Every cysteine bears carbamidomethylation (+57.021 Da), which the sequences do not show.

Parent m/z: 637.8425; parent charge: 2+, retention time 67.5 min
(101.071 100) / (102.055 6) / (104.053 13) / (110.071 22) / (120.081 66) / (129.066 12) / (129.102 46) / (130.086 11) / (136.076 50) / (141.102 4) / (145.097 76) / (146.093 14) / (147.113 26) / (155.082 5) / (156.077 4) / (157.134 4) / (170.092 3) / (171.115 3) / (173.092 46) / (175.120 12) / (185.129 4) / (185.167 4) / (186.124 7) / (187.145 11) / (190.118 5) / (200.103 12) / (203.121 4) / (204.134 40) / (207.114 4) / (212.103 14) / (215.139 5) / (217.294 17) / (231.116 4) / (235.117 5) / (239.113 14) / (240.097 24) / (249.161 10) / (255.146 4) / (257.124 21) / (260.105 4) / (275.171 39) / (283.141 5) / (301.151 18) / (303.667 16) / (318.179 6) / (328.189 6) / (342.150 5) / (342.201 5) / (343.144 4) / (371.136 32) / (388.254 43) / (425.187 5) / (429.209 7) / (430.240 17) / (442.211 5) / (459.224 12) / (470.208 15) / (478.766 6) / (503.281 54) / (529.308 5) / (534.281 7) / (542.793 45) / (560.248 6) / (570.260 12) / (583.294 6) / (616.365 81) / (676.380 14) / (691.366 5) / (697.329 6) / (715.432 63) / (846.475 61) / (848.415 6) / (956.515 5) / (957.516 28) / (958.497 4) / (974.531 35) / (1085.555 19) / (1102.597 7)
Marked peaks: 101.071 immonium Q | 104.053 immonium M | 129.066 internal-AG | 129.102 y1-H2O | 130.086 y1-NH3 | 145.097 a2 | 147.113 y1 | 155.082 b2-H2O | 157.134 internal-LA-CO | 173.092 b2 | 185.129 internal-LA | 186.124 y2-H2O | 200.103 internal-AQ | 203.121 internal-MV-CO | 204.134 y2 | 231.116 internal-MV | 257.124 internal-QQ | 260.105 internal-QM | 275.171 y3 | 283.141 b3-H2O | 301.151 b3 | 328.189 internal-VLD | 342.201 internal-LDL | 388.254 y4 | 429.209 b4 | 459.224 internal-MVLD | 478.766 y9-H2O++ | 503.281 y5 | 542.793 y10-H2O++ | 560.248 b5 | 616.365 y6 | 715.432 y7 | 846.475 y8 | 956.515 y9-H2O | 974.531 y9 | 1085.555 y10-NH3 | 1102.597 y10
Peptide matches:
1. TAQQMVLDLAGK (99%)
Formula: C54H95N15O18S
Theoretical neutral mass: 1273.6700 Da
Share of listed intensity explained: 66%
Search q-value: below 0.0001
Protein: Holliday junction branch migration complex subunit RuvA (ruvA, Q8CWW3)
Protein positions: 119-130
Species: Streptococcus mutans
Order not fixed by the main ion series: T1-A2

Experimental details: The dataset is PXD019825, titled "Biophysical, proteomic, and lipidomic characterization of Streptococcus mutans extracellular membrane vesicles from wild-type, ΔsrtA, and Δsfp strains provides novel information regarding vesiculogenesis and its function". This one is from Streptococcus mutans serotype C. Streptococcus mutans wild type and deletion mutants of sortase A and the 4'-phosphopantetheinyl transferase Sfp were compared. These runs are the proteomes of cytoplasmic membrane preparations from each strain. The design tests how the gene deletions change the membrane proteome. Recorded for this sample: material: cytoplasmic membrane; medium: Terleckyj defined medium; genotype: wild type. The peptides come from proteins digested with trypsin. The data come from Q Exactive HF.